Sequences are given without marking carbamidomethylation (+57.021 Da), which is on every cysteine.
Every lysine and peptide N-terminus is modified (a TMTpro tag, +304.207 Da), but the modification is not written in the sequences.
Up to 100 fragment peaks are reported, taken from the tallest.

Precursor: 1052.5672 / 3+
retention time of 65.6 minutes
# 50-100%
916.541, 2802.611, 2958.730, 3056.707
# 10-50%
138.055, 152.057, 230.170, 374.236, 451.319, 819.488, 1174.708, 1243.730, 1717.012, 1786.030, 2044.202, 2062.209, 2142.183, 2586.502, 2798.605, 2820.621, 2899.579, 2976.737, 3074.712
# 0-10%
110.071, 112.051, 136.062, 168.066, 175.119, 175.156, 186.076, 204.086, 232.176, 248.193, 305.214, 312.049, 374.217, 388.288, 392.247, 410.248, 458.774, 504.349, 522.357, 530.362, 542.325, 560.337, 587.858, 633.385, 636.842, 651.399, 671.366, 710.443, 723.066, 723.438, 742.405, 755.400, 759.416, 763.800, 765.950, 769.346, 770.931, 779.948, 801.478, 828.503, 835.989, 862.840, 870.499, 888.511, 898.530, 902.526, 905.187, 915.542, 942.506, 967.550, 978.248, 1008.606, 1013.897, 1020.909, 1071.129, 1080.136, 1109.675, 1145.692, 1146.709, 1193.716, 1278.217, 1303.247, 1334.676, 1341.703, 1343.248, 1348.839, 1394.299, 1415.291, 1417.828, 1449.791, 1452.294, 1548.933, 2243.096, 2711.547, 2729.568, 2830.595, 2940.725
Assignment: S[+79.9663]PAEAKS[+79.9663]PAEAKPPAEAK
Est. probability: 99%
Mods: phosphorylation on S1 and phosphorylation on S7 | Molecular formula: C109[13C]28H229N25[15N]8O45P2 | Theoretical neutral mass: 3154.6823 Da | Precursor error: -0.8 ppm | Intensity explained: 30% | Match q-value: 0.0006 | Organism: Rattus norvegicus | Neutral mass: 3154.680 Da | Order taken from the database: S1-E4, A5-K6, P8-A9, P14-A15
Annotated peaks: 305.214 = intact tag; 410.248 = y5++; 451.319 = y1; 458.774 = y6++; 504.349 = y2-H2O; 522.357 = y2; 542.325 = b3-H3PO4; 587.858 = b6-H3PO4++; 633.385 = y3-H2O; 636.842 = b6++; 651.399 = y3; 671.366 = b4-H3PO4; 710.443 = y8++; 742.405 = b5-H3PO4; 755.400 = b9-H3PO4++; 769.346 = b4; 801.478 = y5-H2O; 819.488 = y5; 898.530 = y6-H2O; 916.541 = y6; 942.506 = y12++; 1109.675 = y13-H3PO4++; 1174.708 = b6-H3PO4; 1341.703 = b7-H3PO4; 1348.839 = y7; 1548.933 = y9; 1717.012 = y11; 1786.030 = y12-H3PO4; 2142.183 = b12-H3PO4; 2586.502 = y17-H3PO4

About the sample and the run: Sample species: Rattus norvegicus. Sample conditions: material: hippocampus; time: young adult (8 weeks old at start); extract: phosphopeptide enrichment; tmt mix: ethanol gavage and water gavage rats; fraction: 10. The enzyme used for digestion was trypsin. Note that the instrument was Q Exactive HF.